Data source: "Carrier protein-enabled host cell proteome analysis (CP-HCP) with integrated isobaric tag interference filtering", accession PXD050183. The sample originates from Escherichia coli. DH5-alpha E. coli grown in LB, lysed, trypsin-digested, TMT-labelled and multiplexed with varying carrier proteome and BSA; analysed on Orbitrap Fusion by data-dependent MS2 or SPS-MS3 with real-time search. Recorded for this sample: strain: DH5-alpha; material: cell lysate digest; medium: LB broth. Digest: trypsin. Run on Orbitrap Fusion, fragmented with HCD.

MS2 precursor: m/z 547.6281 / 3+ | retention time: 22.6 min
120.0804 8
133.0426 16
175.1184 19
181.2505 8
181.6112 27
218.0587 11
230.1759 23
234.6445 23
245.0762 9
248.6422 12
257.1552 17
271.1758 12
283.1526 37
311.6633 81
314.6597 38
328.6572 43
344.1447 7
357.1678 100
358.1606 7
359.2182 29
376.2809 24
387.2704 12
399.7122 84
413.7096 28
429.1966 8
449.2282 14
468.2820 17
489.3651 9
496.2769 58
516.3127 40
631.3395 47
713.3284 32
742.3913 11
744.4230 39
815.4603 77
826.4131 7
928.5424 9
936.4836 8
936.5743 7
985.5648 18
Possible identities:
#1 [TMT6plex]-EHC[Carbamidomethyl]GIALDEVLR | 0.99
Calculated monoisotopic mass: 1639.8555 Da; Explained intensity: 62%; Bond coverage: 10 of 11; Protein's organism: Escherichia coli; Specificity: one end was not made by the enzyme
Fragment assignments:
m/z 175.12: y1 +R
m/z 387.27: y3 +VL
m/z 516.31: y4 +E
m/z 631.34: y5 +D
m/z 744.42: y6 +L
m/z 815.46: y7 +A
m/z 928.54: y8 +I
m/z 985.56: y9 +G
m/z 359.22: b1 +[TMT6plex]-E
m/z 496.28: b2 +H
m/z 248.64: b2^2
m/z 328.66: b3^2 +C[Carbamidomethyl]
m/z 713.33: b4 +G
m/z 357.17: b4^2
m/z 826.41: b5 +I
m/z 413.71: b5^2
m/z 449.23: b6^2 +A
m/z 271.18: y2-NH3
m/z 468.28: a2
m/z 218.06: C[Carbamidomethyl]G internal
m/z 245.08: DE internal
m/z 344.14: DEV internal
m/z 358.16: LDE internal
m/z 429.20: ALDE internal
m/z 133.04: imm(C(cam))